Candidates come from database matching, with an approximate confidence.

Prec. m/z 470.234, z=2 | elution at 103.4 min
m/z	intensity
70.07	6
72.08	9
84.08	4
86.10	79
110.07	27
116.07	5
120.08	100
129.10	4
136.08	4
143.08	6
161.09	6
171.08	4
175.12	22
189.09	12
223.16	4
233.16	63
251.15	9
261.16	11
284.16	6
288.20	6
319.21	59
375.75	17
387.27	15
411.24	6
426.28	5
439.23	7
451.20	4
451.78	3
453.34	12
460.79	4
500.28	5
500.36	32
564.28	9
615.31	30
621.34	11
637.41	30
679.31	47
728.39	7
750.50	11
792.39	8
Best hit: FLDLM[+15.9949]ER (prob. 99%)
Mods: oxidation on M5
Elemental formula: C41H66N10O13S
Monoisotopic mass: 938.4532 Da
Matched intensity: 54%
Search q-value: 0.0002
Protein match: RNA-binding protein 4F (Rnp4F, Q9W4D2)
Residues: 440-446
Species: Drosophila melanogaster
Order not fixed by the main ion series: M5-E6
Peak assignments:
120.08	immonium F
86.10	immonium L/I
233.16	a2
679.31	y5
615.31	y5-CH4SO
175.12	y1
261.16	b2
564.28	y4
792.39	y6
728.39	y6-CH4SO
500.28	y4-CH4SO
451.20	y3

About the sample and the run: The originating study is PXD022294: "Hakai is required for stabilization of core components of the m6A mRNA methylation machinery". The sample was prepared from Drosophila melanogaster. Sample details: strain: S2R+; material: cells; genotype: control knockdown (lacZ dsRNA). The proteins underwent trypsin digestion. Fragmentation was carried out by HCD, with Q Exactive Plus as the instrument.